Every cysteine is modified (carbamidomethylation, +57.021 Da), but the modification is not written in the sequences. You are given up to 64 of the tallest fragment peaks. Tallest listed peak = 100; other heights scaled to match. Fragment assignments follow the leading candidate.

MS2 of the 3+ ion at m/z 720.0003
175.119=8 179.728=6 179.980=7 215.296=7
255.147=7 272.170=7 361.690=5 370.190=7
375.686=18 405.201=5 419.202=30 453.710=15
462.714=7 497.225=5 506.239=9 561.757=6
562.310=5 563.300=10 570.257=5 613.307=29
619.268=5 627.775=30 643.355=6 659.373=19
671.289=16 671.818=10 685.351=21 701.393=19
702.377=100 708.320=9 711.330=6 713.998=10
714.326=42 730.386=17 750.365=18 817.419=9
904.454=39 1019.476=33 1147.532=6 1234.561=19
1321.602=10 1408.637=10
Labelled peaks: 175.119 is y1; 255.147 is y2-17; 272.170 is y2; 375.686 is b6^2; 419.202 is b7^2; 453.710 is b8-18^2; 462.714 is b8^2; 497.225 is b9-18^2; 506.239 is b9^2; 561.757 is b10-17^2; 570.257 is b10^2; 613.307 is b5; 619.268 is b11-17^2; 627.775 is b11^2; 643.355 is y6; 671.289 is b12^2; 713.998 is prec-18^3; 714.326 is prec-17^3; 730.386 is y7; 750.365 is b6; 817.419 is y8; 904.454 is y9; 1019.476 is y10; 1147.532 is y11; 1234.561 is y12; 1321.602 is y13; 1408.637 is y14
Ranking:
1) RAEQQHSSSQDSSSNGSLPR: secure, 99%
Modifications: none
Chemical formula: C83H136N32O36
Calculated mass: 2156.9795 Da
Precursor error: -0.2 ppm
Cleavages seen: 12 of 19
Residues the ladder does not order: R1-Q5, N15-L18

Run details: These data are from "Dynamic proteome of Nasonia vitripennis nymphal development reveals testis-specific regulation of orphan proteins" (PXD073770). This one is from Nasonia vitripennis. The proteins underwent trypsin digestion. Data were collected on Q Exactive HF.